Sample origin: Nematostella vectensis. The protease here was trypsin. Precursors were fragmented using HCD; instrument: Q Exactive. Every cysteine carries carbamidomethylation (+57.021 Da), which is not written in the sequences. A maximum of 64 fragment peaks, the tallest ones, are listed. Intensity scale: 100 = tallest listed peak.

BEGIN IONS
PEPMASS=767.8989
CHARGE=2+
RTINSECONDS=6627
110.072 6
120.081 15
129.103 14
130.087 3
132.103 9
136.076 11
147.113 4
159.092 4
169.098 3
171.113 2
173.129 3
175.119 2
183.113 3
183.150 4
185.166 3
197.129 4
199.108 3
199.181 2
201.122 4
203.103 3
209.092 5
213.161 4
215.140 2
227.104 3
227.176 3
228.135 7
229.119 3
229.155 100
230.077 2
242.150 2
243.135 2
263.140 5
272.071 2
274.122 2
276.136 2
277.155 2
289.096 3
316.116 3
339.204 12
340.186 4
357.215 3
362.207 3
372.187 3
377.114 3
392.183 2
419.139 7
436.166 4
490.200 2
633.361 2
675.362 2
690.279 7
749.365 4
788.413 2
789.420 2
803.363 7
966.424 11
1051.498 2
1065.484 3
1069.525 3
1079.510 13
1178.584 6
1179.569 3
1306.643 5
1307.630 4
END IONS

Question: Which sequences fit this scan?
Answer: AEDMKDIYIVQPL, probability 0.99

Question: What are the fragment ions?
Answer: 132.103 -> y1, 136.076 -> immonium Y, 185.166 -> int IV-CO, 201.122 -> int DI-CO, 213.161 -> int IV, 228.135 -> int VQ, 229.119 -> int DI, 229.155 -> y2, 277.155 -> int IY, 316.116 -> b3, 339.204 -> y3-H2O, 340.186 -> y3-NH3, 357.215 -> y3, 392.183 -> int DIY, 490.200 -> int DMKD, 690.279 -> b6, 803.363 -> b7, 966.424 -> b8, 1079.510 -> b9, 1178.584 -> b10, 1306.643 -> b11

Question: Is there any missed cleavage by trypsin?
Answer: 1 skipped, after K5.

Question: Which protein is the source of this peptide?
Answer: Mitogen-activated protein kinase (NEMVEDRAFT_v1g116697, A7SFQ0), residues 91 to 103.